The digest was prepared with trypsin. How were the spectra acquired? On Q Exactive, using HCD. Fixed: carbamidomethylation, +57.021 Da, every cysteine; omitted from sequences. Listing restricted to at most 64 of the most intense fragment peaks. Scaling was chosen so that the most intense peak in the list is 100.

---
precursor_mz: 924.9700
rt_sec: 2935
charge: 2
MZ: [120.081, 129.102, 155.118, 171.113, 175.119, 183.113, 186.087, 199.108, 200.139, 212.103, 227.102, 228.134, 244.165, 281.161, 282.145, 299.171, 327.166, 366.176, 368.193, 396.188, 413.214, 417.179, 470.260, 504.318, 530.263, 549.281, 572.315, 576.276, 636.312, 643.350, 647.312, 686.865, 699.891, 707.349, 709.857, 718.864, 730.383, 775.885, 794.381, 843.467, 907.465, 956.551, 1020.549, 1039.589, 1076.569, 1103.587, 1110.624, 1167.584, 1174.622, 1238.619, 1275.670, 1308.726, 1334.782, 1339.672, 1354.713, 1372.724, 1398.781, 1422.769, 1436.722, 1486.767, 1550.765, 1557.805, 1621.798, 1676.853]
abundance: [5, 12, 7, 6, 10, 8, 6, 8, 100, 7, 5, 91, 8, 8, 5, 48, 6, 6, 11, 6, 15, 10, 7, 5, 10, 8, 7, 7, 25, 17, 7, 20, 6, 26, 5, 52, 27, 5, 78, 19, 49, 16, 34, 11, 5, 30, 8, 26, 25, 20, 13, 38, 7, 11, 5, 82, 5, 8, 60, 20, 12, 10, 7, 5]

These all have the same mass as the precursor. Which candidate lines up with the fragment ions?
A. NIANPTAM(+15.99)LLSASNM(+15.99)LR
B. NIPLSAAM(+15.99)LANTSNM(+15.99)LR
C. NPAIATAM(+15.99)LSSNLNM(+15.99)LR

NIANPTAM(+15.99)LLSASNM(+15.99)LR, listed as A. Match counts for b and y ions: 18 for A, 5 for B and 3 for C.

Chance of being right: 99%
Annotated peaks: 175.119 = y1, 549.281 = y4, 636.312 = y5, 707.349 = y6, 794.381 = y7, 907.465 = y8, 1020.549 = y9, 1167.584 = y10, 1238.619 = y11, 1339.672 = y12, 1436.722 = y13, 718.864 = y13^2, 1550.765 = y14, 775.885 = y14^2, 1621.798 = y15, 228.134 = b2, 299.171 = b3, 413.214 = b4, 572.315 = y5-CH4SO, 643.350 = y6-CH4SO, 730.383 = y7-CH4SO, 843.467 = y8-CH4SO, 956.551 = y9-CH4SO, 1103.587 = y10-CH4SO, 1174.622 = y11-CH4SO, 1275.670 = y12-CH4SO, 1372.724 = y13-CH4SO, 686.865 = y13-CH4SO^2, 709.857 = y13-H2O^2, 1486.767 = y14-CH4SO, 1557.805 = y15-CH4SO, 281.161 = b3-H2O, 282.145 = b3-NH3, 396.188 = b4-NH3, 200.139 = a2, 171.113 = internal PT-CO, 186.087 = internal AN, 199.108 = internal PT, 212.103 = internal NP, 417.179 = internal PTAM(+15.99), 530.263 = internal PTAM(+15.99)L